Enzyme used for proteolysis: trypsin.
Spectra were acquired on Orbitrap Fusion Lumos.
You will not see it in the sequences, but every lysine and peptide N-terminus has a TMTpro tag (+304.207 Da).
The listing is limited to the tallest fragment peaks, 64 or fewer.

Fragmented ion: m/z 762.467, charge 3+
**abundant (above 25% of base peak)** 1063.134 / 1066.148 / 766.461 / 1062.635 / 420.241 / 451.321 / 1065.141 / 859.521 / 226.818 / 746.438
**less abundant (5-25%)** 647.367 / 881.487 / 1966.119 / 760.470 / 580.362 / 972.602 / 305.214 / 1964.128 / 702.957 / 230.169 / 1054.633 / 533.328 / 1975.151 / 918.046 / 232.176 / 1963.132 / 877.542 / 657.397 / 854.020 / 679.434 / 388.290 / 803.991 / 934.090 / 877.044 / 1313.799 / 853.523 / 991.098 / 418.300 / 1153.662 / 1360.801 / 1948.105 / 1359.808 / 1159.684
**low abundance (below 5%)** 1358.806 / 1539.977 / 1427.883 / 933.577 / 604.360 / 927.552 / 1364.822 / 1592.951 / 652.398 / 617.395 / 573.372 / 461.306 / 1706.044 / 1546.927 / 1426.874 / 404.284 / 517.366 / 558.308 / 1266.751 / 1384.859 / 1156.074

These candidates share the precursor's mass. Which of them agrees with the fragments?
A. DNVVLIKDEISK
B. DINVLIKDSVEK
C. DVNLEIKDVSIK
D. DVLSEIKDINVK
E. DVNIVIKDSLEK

DINVLIKDSVEK, candidate B.

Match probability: 99%
Interpreted peaks: 451.321 y1, 580.362 y2, 679.434 y3, 766.461 y4, 881.487 y5, 1313.799 y6, 657.397 y6 2+, 1426.874 y7, 1539.977 y8, 877.044 y10 2+, 933.577 y11 2+, 420.241 b1, 533.328 b2, 647.367 b3, 746.438 b4, 859.521 b5, 972.602 b6, 702.957 b7 2+, 760.470 b8 2+, 803.991 b9 2+, 1706.044 b10, 853.523 b10 2+, 918.046 b11 2+, 305.214 intact tag, 854.020 b10 2+ 13C, 877.542 y10 2+ 13C, 1427.883 y7 13C